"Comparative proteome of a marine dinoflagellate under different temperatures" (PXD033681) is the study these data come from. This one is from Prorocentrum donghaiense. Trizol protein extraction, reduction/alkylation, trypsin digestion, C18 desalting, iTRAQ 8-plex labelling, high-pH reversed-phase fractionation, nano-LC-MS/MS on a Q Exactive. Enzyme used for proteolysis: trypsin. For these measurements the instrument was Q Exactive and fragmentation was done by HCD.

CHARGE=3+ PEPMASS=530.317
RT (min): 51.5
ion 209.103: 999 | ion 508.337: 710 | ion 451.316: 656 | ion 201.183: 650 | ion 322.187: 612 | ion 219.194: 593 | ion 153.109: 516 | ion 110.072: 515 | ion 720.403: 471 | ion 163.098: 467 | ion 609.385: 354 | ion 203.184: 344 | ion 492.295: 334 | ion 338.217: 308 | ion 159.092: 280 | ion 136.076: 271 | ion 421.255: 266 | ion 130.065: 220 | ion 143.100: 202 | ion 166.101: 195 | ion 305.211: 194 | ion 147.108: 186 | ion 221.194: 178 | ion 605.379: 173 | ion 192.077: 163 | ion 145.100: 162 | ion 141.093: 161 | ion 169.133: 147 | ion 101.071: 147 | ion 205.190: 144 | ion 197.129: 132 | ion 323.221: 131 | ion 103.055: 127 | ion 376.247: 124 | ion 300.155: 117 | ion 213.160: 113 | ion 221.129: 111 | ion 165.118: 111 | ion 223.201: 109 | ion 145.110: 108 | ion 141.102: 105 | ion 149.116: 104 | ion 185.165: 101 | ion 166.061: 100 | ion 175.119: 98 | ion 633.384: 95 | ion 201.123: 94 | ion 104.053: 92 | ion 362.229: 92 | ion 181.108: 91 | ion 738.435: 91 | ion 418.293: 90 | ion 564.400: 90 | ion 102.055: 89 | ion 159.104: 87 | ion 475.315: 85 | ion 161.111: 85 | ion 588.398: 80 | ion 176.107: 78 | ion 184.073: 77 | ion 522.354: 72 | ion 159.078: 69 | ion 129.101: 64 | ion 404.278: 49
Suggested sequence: AHIVALDIFTGK(itraq8) [secure]
Observed mass: 1587.929 Da; Order taken from the database: A1-H2, I8-F9
Labelled peaks: 451.32: y1, 508.34: y2, 609.39: y3, 209.10: b2, 322.19: b3, 421.26: b4, 492.30: b5, 605.38: b6, 720.40: b7, 738.44: y4-H2O, 181.11: a2, 300.16: int(ALD), 110.07: H immonium, 305.21: cleaved tag